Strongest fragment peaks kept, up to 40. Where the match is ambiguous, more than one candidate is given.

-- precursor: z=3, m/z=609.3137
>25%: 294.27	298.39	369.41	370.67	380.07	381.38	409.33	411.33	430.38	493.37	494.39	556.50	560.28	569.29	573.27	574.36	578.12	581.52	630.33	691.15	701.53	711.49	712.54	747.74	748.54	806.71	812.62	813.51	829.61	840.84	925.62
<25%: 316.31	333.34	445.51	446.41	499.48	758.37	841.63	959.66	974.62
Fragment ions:
b12++	691.15
b13++	747.74
b9++	494.39
y4	574.36
b5	630.33
b7	829.61
y5	711.49
b14++	840.84
b6++	380.07
b6	758.37
y8++	499.48
y2	333.34
Candidate: (+57.02)-IRDTSQASAQHQLWK (tentative); alternatively IRD(+57.02)TSQASAQHQLWK (speculative)
These differ only in where the modification sits.

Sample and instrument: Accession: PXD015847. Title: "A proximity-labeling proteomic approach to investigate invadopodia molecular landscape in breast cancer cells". Sample species: Homo sapiens. Experimental condition: strain: MDA-MB-231; material: cells; extract: avidin pulldown of biotinylated proteins. The peptides come from proteins digested with trypsin. Acquisition instrument: LTQ Orbitrap Velos. Fragment masses are of low resolution, good to about 0.5 m/z.